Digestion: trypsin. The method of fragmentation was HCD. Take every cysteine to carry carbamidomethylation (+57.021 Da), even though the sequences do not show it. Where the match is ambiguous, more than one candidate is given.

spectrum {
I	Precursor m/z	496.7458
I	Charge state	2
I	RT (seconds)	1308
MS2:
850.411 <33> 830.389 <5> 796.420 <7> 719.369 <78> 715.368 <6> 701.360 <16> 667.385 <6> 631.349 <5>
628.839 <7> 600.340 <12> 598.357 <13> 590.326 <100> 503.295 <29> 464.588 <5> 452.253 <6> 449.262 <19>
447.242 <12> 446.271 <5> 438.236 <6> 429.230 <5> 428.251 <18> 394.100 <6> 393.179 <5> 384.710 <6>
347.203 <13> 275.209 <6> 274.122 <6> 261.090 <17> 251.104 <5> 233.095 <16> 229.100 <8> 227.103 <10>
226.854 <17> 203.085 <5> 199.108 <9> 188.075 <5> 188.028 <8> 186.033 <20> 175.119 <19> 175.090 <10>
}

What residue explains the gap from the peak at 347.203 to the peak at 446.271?
The step is 99.068; valine (V) has residue mass 99.068 and matches it.

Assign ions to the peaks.
175.119	y1
347.203	y3
446.271	y4
503.295	y5
590.326	y6
719.369	y7
850.411	y8
274.122	b3
701.360	y7-H2O
175.090	internal-AM-CO
203.085	internal-AM
233.095	internal-ME-CO
261.090	internal-ME

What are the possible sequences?
AAMESGVATR
Chance of being right: 99%
Could also be: none found

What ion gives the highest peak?
m/z 590.326 corresponds to y6, i.e. the last 6 residues (SGVATR), charge 1+.

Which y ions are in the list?
y1, y3, y4, y5, y6, y7 and y8.